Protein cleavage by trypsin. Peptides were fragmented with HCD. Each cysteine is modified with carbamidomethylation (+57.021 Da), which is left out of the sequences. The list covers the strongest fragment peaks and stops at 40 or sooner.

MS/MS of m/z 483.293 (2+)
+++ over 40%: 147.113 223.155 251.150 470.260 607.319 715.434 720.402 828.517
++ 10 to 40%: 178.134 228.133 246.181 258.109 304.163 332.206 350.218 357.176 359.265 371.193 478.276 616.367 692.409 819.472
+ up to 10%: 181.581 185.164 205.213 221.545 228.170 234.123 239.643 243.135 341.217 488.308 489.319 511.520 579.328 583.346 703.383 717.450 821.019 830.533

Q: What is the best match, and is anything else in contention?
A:
1. HLVQELVK (confident, 99%)

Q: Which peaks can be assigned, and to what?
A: 147.113 (y1), 223.155 (a2), 228.133 (int(VQ)), 228.170 (y2-H2O), 239.643 (b4^2), 243.135 (int(EL)), 246.181 (y2), 251.150 (b2), 258.109 (int(QE)), 304.163 (b5^2), 332.206 (b3-H2O), 341.217 (int(LVQ)), 350.218 (b3), 357.176 (int(VQE)), 359.265 (y3), 371.193 (int(QEL)), 470.260 (int(LVQE)), 478.276 (b4), 488.308 (y4), 579.328 (a5), 607.319 (b5), 616.367 (y5), 692.409 (a6), 703.383 (b6-NH3), 715.434 (y6), 720.402 (b6), 819.472 (b7), 828.517 (y7)